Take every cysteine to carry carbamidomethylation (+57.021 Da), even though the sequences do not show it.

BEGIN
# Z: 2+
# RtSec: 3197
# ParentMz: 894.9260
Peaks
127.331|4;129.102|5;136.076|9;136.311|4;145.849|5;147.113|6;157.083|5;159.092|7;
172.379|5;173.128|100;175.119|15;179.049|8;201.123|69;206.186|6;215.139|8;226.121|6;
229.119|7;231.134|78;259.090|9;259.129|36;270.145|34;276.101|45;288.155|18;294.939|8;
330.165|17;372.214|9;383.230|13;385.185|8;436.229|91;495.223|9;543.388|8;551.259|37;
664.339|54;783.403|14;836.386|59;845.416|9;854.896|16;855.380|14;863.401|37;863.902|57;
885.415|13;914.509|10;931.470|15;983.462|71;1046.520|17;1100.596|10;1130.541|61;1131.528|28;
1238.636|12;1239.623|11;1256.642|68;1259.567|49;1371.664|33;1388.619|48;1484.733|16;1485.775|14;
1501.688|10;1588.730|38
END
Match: TVSIEEFFGDLN[Deamidated]NFR
Assignment confidence: very strong
Modified residues: deamidation on N12
Intensity explained: 54%
Bonds covered: 11 of 14
Source protein: Protein diaphanous homolog 2 (DIAPH2, O60879)
Position in protein: 985-999
Precursor neutral mass: 1787.837 Da
Order not fixed by the main ion series: T1-V2, G9-D10, N13-F14
Fragment assignments: 173.128 -> a2, 175.119 -> y1, 201.123 -> b2, 229.119 -> int. DL, 259.090 -> int. EE, 270.145 -> b3-H2O, 288.155 -> b3, 330.165 -> int. SIE, 383.230 -> b4-H2O, 436.229 -> y3, 551.259 -> y4, 664.339 -> y5, 836.386 -> y7, 983.462 -> y8, 1130.541 -> y9, 1259.567 -> y10, 1388.619 -> y11, 1501.688 -> y12, 1588.730 -> y13

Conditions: The analysed material came from Homo sapiens. Sample details: run type: fraction series; strain: MHCC97H; material: cells; health: hepatocellular carcinoma; method: Q Exactive, data-dependent LC-MS/MS; fraction: fraction 9. These are HCD spectra.